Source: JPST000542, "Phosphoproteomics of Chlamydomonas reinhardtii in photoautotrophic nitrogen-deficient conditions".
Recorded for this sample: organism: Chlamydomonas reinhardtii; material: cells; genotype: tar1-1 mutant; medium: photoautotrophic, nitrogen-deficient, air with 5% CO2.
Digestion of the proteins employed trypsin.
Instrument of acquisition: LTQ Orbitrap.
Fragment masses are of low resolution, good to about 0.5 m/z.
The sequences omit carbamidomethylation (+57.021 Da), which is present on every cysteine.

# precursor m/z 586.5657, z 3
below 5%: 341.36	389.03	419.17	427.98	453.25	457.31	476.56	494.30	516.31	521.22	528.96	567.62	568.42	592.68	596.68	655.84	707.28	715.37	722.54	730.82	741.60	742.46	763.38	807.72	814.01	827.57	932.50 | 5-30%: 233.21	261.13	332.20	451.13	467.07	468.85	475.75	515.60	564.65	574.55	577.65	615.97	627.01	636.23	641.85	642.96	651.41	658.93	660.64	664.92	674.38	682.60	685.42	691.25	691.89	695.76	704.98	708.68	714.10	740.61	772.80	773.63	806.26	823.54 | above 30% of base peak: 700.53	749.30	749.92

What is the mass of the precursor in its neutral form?
Neutral mass = 3 × (m/z − 1.00728) = 1756.675 Da.

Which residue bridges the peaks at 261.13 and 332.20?
They sit 71.07 apart, and that matches alanine (A) (residue mass 71.04).

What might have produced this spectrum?
LFAGSGGS[Phospho]FGHGGS[Phospho]FGR
Reliability: 95%
Next best: none

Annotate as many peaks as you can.
m/z 641.85: y(12)++
m/z 685.42: y(13)++
m/z 714.10: y(14)++
m/z 749.30: y(15)++
m/z 261.13: b(2)+
m/z 332.20: b(3)+
m/z 664.92: y(14)-H3PO4++
m/z 704.98: y(14)-H2O++
m/z 700.53: y(15)-H3PO4++
m/z 806.26: b(9)-H3PO4+
m/z 233.21: a(2)+

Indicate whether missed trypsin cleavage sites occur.
Zero missed sites.

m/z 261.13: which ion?
The ion b(2)+ gives the peak at m/z 261.13; it corresponds to the first 2 residues (LF), charge 1+.

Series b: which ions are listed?
b2 and b3.

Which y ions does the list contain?
y12, y13, y14 and y15.